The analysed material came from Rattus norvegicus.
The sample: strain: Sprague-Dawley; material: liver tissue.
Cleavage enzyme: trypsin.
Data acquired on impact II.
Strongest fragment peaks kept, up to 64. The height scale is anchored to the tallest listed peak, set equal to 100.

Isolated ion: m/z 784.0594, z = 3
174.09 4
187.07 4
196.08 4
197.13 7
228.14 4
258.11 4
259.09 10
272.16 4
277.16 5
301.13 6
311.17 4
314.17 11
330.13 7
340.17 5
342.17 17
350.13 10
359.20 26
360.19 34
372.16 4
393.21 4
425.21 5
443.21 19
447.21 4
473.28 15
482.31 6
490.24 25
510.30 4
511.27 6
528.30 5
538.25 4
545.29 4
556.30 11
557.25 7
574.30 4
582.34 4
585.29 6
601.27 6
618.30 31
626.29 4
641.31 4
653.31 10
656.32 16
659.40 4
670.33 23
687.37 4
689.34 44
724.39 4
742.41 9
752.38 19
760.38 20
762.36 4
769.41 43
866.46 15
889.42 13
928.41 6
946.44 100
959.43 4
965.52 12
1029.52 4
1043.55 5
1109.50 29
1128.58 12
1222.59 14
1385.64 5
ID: LAEELNVPVYLYGEAAQMPSR (99%)
Molecular formula: C105H164N26O33S
Calculated monoisotopic mass: 2349.1675 Da
Precursor error: -4.7 ppm
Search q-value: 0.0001
Source protein: Formimidoyltransferase-cyclodeaminase (Ftcd, O88618)
Organism: Rattus norvegicus
Measured neutral mass: 2349.156 Da
Fragment matches: 197.13 = int(VP), 258.11 = int(GEA), 259.09 = int(EE), 277.16 = int(YL), 311.17 = int(NVP), 314.17 = b3, 342.17 = y3-NH3, 359.20 = y3, 443.21 = b4, 473.28 = int(PVYL), 490.24 = y4, 528.30 = a5, 556.30 = b5, 601.27 = y5-NH3, 618.30 = y5, 653.31 = b6-NH3, 670.33 = b6, 689.34 = y6, 752.38 = b7-NH3, 760.38 = y7, 769.41 = b7, 866.46 = b8, 889.42 = y8, 946.44 = y9, 965.52 = b9, 1109.50 = y10, 1128.58 = b10, 1222.59 = y11, 1385.64 = y12